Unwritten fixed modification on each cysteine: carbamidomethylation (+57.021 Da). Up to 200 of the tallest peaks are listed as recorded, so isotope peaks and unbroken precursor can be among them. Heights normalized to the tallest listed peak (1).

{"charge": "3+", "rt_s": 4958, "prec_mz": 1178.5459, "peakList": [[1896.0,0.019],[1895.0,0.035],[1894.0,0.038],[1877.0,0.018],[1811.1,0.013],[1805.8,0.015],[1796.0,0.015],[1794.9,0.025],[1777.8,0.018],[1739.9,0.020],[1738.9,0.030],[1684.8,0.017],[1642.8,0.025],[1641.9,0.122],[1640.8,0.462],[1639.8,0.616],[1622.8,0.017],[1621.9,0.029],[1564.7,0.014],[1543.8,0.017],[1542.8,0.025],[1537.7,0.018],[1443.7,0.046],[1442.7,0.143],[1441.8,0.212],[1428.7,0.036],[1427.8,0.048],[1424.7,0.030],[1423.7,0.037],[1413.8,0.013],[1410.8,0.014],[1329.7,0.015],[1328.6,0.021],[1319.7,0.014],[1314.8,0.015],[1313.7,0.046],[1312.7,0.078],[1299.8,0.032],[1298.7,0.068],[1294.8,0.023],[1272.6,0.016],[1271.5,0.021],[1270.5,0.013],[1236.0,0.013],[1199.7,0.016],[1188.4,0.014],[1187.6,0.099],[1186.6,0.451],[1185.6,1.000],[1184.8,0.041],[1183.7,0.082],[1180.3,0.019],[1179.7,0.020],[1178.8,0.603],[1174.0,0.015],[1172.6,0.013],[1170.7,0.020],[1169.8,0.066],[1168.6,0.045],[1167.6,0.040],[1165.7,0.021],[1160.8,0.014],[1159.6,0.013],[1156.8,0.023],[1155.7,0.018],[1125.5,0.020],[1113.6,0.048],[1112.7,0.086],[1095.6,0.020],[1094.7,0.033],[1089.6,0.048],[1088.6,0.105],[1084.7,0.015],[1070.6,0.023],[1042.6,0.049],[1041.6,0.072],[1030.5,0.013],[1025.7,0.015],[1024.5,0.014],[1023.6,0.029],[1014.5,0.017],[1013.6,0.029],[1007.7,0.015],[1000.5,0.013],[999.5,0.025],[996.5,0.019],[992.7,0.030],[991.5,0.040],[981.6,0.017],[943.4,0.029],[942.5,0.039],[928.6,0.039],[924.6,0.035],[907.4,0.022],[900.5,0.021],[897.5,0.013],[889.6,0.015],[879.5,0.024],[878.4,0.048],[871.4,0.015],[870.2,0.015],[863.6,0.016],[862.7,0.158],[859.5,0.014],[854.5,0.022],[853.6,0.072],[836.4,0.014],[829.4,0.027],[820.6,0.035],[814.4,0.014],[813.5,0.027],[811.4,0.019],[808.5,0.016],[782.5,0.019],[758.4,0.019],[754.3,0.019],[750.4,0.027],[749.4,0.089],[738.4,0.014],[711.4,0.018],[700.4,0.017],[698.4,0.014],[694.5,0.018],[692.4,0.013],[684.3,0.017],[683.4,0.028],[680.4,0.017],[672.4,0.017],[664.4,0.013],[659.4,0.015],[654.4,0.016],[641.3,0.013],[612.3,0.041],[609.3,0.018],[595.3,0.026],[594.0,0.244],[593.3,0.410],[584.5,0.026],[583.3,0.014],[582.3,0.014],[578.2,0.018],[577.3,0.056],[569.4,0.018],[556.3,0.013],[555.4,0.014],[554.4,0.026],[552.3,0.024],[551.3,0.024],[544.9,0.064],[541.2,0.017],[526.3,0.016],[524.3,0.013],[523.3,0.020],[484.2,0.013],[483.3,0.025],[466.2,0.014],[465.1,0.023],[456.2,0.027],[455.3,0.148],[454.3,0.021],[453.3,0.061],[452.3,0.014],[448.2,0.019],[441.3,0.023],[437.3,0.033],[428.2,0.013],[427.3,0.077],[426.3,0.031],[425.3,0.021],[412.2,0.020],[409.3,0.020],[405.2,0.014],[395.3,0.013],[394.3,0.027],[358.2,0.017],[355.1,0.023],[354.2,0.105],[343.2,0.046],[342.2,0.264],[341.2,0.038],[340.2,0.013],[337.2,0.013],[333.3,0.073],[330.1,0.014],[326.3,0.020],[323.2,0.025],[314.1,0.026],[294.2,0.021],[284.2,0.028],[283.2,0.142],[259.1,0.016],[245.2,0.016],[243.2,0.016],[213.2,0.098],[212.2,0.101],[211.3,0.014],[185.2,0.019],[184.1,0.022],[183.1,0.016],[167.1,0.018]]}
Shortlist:
#1 LGLGIDEDEVAAEEPN[Deamidated]AAVPDEIPPLEGDEDASR (prob. 75%)
#2 LGLGIDEDEVAAEEPNAAVPDEIPPLEGDEDASR selected as M+1 (prob. 15%)
Precursor neutral mass: 3532.616 Da
Explained peaks, taking the likeliest candidate:
m/z 333.3: y3
m/z 341.2: b4
m/z 426.3: a5
m/z 544.9: y10²⁺
m/z 551.3: b6-H2O
m/z 577.3: y5
m/z 578.2: y5 M+1
m/z 593.3: y11²⁺
m/z 749.4: y7
m/z 750.4: y7 M+1
m/z 813.5: b8
m/z 814.4: b8 M+1
m/z 862.7: b17²⁺
m/z 878.4: y8
m/z 879.5: y8 M+1
m/z 924.6: b9-H2O
m/z 942.5: b9
m/z 943.4: b9 M+1
m/z 991.5: y9
m/z 992.7: y9 M+1
m/z 1023.6: b10-H2O
m/z 1024.5: b10-H2O M+1
m/z 1041.6: b10
m/z 1042.6: b10 M+1
m/z 1070.6: y10-H2O
m/z 1088.6: y10
m/z 1089.6: y10 M+1
m/z 1094.7: b11-H2O
m/z 1095.6: b11-H2O M+1
m/z 1112.7: b11
m/z 1113.6: b11 M+1
m/z 1168.6: y11-NH3
m/z 1183.7: b12
m/z 1184.8: b12 M+1
m/z 1185.6: y11
m/z 1186.6: y11 M+1
m/z 1294.8: b13-H2O
m/z 1298.7: y12
m/z 1299.8: y12 M+1
m/z 1312.7: b13
m/z 1313.7: b13 M+1
m/z 1423.7: b14-H2O
m/z 1424.7: b14-H2O M+1
m/z 1427.8: y13
m/z 1428.7: y13 M+1
m/z 1441.8: b14
m/z 1442.7: b14 M+1
m/z 1542.8: y14
m/z 1543.8: y14 M+1
m/z 1621.9: y15-H2O
m/z 1622.8: y15-H2O M+1
m/z 1639.8: y15
m/z 1640.8: y15 M+1
m/z 1738.9: y16
m/z 1739.9: y16 M+1

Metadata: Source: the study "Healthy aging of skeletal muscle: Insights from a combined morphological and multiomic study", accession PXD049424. The sample under study is from Homo sapiens. Protease for the digest: trypsin. The instrument was Orbitrap Fusion Lumos, and the fragmentation method was HCD. MS2 resolution: low (0.5 m/z tolerance).